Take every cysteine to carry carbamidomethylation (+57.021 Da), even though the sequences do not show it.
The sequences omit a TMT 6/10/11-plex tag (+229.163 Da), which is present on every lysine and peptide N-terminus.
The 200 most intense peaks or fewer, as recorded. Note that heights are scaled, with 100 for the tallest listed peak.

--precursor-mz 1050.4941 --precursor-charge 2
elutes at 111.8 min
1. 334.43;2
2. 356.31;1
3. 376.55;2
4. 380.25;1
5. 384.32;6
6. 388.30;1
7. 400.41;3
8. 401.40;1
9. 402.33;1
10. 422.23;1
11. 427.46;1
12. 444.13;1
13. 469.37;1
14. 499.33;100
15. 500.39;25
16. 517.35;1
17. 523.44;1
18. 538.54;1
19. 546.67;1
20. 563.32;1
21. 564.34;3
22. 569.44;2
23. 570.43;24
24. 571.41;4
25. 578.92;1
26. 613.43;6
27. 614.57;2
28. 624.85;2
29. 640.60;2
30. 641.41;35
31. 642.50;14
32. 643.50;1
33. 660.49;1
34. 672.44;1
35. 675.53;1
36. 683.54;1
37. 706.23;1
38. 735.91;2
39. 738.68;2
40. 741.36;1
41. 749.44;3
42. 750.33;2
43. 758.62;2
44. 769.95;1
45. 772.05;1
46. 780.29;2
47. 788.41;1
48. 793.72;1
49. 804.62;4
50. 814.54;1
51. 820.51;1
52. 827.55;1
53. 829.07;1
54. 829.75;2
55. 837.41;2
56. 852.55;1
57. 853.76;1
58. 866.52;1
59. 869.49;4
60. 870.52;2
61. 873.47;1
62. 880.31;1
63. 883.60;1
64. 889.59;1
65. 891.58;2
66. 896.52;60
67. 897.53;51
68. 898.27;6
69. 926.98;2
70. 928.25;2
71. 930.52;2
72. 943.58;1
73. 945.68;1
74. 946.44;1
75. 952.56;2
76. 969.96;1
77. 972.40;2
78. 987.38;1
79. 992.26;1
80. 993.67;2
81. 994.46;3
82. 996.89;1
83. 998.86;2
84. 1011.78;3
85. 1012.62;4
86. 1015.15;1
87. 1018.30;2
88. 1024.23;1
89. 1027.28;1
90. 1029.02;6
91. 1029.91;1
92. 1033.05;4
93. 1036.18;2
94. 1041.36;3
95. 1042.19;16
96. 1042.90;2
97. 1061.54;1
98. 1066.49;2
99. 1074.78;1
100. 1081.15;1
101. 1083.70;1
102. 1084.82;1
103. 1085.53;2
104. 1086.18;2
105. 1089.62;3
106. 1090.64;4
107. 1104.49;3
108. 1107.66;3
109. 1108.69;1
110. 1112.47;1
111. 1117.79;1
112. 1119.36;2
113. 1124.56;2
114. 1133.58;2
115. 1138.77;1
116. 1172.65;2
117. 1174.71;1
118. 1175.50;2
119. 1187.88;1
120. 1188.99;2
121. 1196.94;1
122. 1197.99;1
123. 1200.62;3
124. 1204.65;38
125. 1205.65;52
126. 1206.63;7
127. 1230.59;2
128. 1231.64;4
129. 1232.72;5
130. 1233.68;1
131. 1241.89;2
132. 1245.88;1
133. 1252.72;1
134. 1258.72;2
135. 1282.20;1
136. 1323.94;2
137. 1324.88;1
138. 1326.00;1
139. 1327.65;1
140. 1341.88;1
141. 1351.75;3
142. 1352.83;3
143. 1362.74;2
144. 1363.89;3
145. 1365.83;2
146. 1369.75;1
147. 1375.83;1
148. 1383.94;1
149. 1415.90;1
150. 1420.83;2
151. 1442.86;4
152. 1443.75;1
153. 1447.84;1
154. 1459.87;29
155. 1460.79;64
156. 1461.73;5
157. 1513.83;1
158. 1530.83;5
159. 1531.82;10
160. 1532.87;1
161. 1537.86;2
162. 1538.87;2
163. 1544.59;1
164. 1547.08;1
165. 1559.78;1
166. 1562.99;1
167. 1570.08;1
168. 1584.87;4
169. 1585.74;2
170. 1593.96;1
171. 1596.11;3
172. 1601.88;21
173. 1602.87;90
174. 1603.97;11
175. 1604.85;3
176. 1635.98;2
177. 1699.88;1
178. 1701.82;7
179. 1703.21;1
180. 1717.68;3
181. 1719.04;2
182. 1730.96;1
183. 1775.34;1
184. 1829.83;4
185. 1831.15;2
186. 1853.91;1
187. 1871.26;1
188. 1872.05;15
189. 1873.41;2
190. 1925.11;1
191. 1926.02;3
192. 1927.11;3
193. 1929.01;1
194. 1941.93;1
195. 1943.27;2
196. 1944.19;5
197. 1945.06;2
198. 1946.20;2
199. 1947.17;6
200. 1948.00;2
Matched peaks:
384.32,b2
400.41,y3
499.33,b3
500.39,b3+i
570.43,b4
571.41,b4+i
613.43,a5
641.41,b5
642.50,b5+i
749.44,y5
869.49,b7
870.52,b7+i
896.52,y6
994.46,y7-17
1089.62,b9
1204.65,b10
1231.64,y9
1351.75,b11
1352.83,b11+i
1459.87,y11
1530.83,y12
1537.86,b12
1538.87,b12+i
1584.87,y13-17
1585.74,y13-17+i
1601.88,y13
1926.02,b15
1927.11,b15+i
Match: PGDAAPMGYDFWYQPR (99%)
Monoisotopic mass: 2098.9774 Da
Share of listed intensity explained: 41%
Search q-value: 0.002
Protein match: Methanethiol oxidase (Selenbp1, P17563)
Residues: 180-195
Stretches of unproven order: P1-G2, P6-M7, G8-Y9, Q14-P15

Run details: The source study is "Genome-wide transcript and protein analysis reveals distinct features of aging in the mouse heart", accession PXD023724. The sample was obtained from Mus musculus. Sample conditions: strain: Diversity Outbred; material: heart; mixed in run: 10 mice of ages 6, 12 and 18 months, both sexes. Digestion of the proteins employed trypsin. The instrument was Orbitrap Fusion, and the fragmentation method was CID. The fragment scans are low resolution (about ±0.5 m/z).